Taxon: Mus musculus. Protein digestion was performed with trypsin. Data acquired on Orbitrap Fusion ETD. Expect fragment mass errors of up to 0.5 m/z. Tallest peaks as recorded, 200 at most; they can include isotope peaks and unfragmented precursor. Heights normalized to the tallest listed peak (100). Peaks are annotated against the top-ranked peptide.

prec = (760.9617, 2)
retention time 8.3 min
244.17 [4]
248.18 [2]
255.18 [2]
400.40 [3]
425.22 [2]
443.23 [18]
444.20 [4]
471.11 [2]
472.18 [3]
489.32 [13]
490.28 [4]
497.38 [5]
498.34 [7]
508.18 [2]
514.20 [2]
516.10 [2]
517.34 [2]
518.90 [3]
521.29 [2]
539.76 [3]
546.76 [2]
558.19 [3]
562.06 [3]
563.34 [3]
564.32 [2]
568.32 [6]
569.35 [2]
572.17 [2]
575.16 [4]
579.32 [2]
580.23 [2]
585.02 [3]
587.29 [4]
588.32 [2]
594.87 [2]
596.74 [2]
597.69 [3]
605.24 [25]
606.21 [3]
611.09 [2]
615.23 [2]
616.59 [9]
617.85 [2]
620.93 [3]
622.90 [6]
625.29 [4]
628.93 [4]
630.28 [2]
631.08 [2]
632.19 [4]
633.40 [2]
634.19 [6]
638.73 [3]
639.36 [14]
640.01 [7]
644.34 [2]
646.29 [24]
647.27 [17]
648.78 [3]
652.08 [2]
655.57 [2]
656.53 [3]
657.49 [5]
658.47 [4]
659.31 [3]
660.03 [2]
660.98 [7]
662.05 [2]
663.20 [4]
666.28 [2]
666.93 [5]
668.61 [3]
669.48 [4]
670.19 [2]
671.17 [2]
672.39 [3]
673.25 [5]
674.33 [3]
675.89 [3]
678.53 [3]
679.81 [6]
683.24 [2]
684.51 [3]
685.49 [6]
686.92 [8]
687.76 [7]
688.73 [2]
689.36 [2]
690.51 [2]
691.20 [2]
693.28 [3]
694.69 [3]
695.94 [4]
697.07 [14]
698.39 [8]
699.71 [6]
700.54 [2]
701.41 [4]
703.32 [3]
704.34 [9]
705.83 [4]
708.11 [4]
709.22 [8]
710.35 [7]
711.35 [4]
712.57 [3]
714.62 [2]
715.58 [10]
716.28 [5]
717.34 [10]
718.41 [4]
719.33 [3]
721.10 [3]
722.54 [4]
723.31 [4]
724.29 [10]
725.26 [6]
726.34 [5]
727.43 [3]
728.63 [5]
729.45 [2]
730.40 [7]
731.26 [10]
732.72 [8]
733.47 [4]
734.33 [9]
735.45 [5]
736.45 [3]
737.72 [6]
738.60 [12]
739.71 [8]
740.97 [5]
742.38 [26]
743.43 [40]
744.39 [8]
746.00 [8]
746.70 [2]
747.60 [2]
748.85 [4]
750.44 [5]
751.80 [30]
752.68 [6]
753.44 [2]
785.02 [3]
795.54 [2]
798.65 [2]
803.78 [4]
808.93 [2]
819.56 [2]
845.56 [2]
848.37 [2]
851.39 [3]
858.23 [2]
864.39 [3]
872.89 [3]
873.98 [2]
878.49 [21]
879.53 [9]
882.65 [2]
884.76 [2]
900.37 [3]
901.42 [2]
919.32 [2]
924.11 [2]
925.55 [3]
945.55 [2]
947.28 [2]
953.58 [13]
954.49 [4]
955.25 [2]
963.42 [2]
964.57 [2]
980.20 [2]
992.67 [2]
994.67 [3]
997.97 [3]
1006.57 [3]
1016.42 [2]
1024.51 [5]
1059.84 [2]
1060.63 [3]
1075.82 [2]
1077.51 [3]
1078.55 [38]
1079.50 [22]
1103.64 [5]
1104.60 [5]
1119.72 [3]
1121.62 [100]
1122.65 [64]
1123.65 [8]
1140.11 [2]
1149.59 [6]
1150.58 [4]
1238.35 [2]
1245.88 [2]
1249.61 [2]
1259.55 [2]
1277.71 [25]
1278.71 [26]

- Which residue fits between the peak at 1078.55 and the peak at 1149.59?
  The residue matching the gap of 71.04 is alanine (A), residue mass 71.04.

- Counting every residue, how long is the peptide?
  Residue count: 15.

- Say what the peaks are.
  y4	443.23
y9	953.58
y11	1121.62
y14++	704.34
b6	568.32
b11	1078.55
b12	1149.59
b13	1277.71
y10-H2O	1006.57
y11-H2O	1103.64
y12-H2O++	616.59
b10-H2O	945.55
y6-H2O or b13++	639.36
p-H2O++	751.80
y4 13C	444.20
b6 13C	569.35
y9 13C	954.49
b11 13C	1079.50
y11 13C	1122.65
b12 13C	1150.58

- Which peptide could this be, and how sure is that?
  {"LSAKPAPAKVDAKPK": "99%"}

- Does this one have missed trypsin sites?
  Yes; the enzyme missed 1, after K9.

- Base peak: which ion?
  Assignment for m/z 1121.62: y11, i.e. the last 11 residues (PAPAKVDAKPK), charge 1+.

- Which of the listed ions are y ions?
  y4, y9, y11 and y14.